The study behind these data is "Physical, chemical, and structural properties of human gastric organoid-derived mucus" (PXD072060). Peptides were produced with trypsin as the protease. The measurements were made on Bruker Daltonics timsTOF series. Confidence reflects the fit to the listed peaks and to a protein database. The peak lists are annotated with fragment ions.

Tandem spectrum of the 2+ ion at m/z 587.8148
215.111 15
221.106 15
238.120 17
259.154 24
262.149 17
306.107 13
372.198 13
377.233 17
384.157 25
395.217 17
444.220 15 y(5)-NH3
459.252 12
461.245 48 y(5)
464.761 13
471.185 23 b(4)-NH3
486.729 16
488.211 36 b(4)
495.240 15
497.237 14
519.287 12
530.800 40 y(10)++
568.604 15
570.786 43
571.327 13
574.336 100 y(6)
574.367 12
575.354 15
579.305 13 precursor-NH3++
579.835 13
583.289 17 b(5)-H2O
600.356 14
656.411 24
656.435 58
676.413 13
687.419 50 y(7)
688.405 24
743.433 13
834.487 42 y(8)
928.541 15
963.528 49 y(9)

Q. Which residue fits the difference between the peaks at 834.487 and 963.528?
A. Gap: 129.041 | Match: glutamate (E) | Residue mass: 129.043

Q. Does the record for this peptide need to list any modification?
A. No reportable modification.

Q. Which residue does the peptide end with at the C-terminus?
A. Arginine, written R.

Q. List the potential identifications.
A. NPEFILGGATR
Probability: 99%

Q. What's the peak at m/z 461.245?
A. The peak at m/z 461.245 is assigned to y(5), which represents the last 5 residues (GGATR), charge 1+.